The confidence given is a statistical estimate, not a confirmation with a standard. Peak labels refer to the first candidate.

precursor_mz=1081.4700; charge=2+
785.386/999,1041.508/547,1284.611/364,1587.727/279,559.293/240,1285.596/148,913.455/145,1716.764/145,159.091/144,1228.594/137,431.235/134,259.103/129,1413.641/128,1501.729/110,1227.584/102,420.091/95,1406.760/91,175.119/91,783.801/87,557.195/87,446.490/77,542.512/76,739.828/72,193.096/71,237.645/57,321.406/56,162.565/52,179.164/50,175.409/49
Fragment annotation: 175.119 -> y1, 431.235 -> y4, 559.293 -> y6, 785.386 -> y8, 913.455 -> y9, 1041.508 -> y11, 1227.584 -> y12, 1284.611 -> y13, 1413.641 -> y14, 1587.727 -> y16, 1716.764 -> y17, 259.103 -> b3, 557.195 -> b5-NH3, 159.091 -> immonium W, 1228.594 -> y12 iso1
Putative peptide: SGNWESSEGWGAQPEGAGAQR isolated at M+1 (0.90)
Share of listed intensity explained: 77%; Species: Homo sapiens

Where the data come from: organism=Homo sapiens. Sample conditions: material: eutopic endometrial stromal cells; clinical group: control (no endometriosis); method: SILAC spike-in standard, Q Exactive LC-MS/MS. Proteins were proteolysed with trypsin. The fragmentation method was HCD.